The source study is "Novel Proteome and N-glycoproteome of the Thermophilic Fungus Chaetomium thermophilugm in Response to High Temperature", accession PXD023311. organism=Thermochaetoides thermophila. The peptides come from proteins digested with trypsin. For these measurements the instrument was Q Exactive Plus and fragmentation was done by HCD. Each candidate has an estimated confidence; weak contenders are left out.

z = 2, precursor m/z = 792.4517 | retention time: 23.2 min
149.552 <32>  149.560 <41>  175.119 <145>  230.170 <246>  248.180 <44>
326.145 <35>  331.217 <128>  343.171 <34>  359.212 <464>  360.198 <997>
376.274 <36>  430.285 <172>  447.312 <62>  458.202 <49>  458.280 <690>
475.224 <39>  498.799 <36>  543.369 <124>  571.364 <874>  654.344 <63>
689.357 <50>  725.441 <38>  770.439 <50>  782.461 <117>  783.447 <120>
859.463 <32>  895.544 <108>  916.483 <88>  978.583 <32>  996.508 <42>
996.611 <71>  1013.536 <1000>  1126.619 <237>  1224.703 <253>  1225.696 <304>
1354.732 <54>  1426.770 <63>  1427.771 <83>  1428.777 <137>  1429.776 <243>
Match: [TMT6plex]-EVLPGGITIDGQR (99%)
Error: +0.4 ppm | Share of listed intensity explained: 86% | Taxon: Chaetomium thermophilum | Neutral mass: 1582.889 Da
Ions assigned:
y1 175.119
intact tag 230.170
a1 331.217
y3-NH3 343.171
b1 359.212
y3 360.198
a2 430.285
y4-NH3 458.202
b2 458.280
y4 475.224
a3 543.369
b3 571.364
y6 689.357
b5 725.441
b6 782.461
parent-H2O++ 783.447
y8 859.463
b7 895.544
y9 916.483
b8-H2O 978.583
y10-NH3 996.508
y10 1013.536
y11 1126.619
b10 1224.703
y12 1225.696